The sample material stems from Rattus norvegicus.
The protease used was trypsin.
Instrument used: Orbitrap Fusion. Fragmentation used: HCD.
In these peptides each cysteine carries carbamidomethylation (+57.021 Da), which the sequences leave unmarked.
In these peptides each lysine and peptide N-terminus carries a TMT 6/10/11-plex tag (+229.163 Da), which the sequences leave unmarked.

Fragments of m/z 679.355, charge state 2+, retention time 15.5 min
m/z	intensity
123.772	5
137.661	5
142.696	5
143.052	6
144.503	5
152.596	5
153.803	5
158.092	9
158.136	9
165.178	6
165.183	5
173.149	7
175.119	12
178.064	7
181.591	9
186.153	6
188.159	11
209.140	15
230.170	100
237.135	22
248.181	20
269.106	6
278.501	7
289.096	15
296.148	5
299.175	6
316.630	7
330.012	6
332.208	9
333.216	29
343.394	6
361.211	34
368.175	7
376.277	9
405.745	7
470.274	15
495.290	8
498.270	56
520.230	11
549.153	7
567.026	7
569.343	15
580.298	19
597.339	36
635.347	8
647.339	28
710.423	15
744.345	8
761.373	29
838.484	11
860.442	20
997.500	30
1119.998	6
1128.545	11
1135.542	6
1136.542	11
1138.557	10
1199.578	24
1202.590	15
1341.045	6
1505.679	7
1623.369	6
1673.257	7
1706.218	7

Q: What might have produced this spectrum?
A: MHVLQCQGR
Confidence: 0.99
Runners-up: nothing close

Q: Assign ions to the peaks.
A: y1-NH3 (158.092); y1 (175.119); cleaved tag (230.170); a1 (333.216); b1 (361.211); a2 (470.274); b2 (498.270); y4 (520.230); a3 (569.343); b3 (597.339); b4 (710.423); y6-NH3 (744.345); y6 (761.373); b5 (838.484); y7 (860.442); y8 (997.500)

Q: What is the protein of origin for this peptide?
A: Complement component C7 (C7, A0ABK0M8W6), residues 726 to 734.

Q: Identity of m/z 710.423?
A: The peak at m/z 710.423 is b4: the first 4 residues (MHVL), charge 1+.

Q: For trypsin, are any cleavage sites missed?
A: Missed cleavages: none.

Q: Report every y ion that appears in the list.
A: y1, y4, y6, y7 and y8.